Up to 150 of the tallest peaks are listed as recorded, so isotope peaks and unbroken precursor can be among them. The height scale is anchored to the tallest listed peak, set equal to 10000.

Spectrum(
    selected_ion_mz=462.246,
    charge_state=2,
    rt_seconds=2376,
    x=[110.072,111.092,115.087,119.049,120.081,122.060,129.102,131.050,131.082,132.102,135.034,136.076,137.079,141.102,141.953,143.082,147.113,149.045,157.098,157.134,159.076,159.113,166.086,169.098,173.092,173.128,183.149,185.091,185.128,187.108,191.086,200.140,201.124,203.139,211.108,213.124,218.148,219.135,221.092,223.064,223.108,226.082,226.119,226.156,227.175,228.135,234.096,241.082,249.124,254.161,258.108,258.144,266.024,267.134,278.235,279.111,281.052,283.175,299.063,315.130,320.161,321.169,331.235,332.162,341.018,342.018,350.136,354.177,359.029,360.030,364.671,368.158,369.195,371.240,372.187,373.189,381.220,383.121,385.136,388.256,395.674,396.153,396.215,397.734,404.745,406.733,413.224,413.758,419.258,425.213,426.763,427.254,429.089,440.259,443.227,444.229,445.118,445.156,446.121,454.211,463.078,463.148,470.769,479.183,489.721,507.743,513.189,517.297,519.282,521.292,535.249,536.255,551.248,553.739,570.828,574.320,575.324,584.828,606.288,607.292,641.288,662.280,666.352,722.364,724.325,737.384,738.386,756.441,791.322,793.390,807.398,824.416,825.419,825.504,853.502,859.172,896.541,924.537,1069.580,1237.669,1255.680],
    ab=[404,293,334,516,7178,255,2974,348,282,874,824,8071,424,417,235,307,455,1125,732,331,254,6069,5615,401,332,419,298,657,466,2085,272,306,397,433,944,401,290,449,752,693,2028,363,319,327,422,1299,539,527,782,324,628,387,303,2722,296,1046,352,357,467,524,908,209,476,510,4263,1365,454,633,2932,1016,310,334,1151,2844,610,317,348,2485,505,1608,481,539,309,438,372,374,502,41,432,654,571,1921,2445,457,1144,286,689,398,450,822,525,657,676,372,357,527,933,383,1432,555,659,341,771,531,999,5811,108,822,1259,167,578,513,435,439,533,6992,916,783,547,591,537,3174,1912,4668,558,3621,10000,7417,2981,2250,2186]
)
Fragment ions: y1+ +L (132.102) | y2+ +A (203.139) | y3+ +K (331.235) | y4+ +G (388.256) | y5+ +E (517.297) | y6+ +G (574.320) | y7+ +Y (737.384) | y7++ (369.195) | y8+ +S (824.416) | b2+ +VS (187.108) | y2-H2O+ (185.128) | b2-H2O+ (169.098) | b3-H2O+ (332.162) | a2+ (159.113) | int YGE (350.136) | int GEGK (372.187) | imm Y (136.076) | imm Y M+1 (137.079) | int GEGK M+1 (373.189) | y6+ M+1 (575.324) | y7+ M+1 (738.386) | y8+ M+1 (825.419)
Assignment: VSYGEGKAL
Reliability: confident
Modified residues: none
Cleavages seen: 8 of 8
Source protein: Ras-related protein Rap-2b (RAP2B, P61225)
Position in protein: 126-134
Precursor neutral mass: 922.477 Da

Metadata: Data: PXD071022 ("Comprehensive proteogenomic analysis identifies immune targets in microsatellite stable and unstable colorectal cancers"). The biological source of the sample is Homo sapiens. Experimental condition: material: primary tumor tissue (colon); clinical group: gastrointestinal stromal tumor; extract: HLA class I peptides (W6/32 immunoprecipitation). No protease step here; the peptides were measured undigested. Instrument | Orbitrap Ascend.